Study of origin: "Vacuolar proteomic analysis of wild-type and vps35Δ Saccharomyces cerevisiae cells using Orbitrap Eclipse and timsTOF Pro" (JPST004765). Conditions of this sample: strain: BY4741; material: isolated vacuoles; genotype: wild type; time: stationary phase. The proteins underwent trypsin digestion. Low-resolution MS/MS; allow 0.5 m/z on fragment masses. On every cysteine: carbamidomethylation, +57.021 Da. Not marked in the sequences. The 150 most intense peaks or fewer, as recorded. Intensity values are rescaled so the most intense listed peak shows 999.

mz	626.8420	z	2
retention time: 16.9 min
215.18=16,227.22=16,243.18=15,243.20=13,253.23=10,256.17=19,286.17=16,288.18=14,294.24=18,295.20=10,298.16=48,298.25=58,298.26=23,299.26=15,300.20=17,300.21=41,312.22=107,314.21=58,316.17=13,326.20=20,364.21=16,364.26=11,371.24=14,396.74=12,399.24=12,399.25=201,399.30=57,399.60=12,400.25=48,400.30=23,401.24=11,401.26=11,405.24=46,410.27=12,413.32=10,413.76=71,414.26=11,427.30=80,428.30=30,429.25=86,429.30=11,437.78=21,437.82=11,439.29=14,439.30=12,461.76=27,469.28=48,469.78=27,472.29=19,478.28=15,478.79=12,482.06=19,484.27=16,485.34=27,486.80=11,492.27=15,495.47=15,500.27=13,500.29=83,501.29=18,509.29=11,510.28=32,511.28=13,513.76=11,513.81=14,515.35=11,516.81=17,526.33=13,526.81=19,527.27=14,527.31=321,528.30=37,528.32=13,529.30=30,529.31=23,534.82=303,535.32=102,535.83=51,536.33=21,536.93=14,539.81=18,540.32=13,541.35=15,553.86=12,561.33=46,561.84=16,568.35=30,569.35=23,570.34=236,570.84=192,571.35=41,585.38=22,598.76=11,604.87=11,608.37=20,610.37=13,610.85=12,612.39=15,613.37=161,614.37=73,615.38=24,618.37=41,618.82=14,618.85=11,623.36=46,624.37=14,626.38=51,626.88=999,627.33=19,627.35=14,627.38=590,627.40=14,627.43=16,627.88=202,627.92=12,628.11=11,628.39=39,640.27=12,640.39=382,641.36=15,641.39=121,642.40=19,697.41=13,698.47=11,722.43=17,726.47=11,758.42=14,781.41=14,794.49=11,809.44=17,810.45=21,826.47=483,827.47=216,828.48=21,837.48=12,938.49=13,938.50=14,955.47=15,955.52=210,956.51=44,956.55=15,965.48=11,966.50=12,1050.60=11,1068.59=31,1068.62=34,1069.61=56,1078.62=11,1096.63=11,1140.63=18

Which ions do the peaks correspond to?
312.22 is y(2) | 399.25 is y(3) | 527.31 is y(4) | 640.39 is y(5) | 826.47 is y(6) | 413.76 is y(6)++ | 955.52 is y(7) | 1068.62 is y(8) | 534.82 is y(8)++ | 570.34 is y(9)++ | 298.25 is b(3) | 427.30 is b(4) | 613.37 is b(5) | 726.47 is b(6) | 1078.62 is b(9) | 294.24 is y(2)-H2O | 509.29 is y(4)-H2O | 510.28 is y(4)-NH3 | 623.36 is y(5)-NH3 | 809.44 is y(6)-NH3 | 938.50 is y(7)-NH3 | 469.28 is y(7)-H2O++ | 561.33 is y(9)-H2O++ | 837.48 is b(7)-NH3 | 428.30 is b(4) M+1 | 511.28 is y(4)-NH3 M+1 | 528.30 is y(4) M+1 | 614.37 is b(5) M+1 | 624.37 is y(5)-NH3 M+1 | 641.36 is y(5) M+1 | 827.47 is y(6) M+1 | 956.51 is y(7) M+1

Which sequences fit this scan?
1) IALEWIQSHR: 99%

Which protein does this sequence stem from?
Vacuole transporter chaperone complex subunit 5 (VTC5, P38966), residues 447 to 456.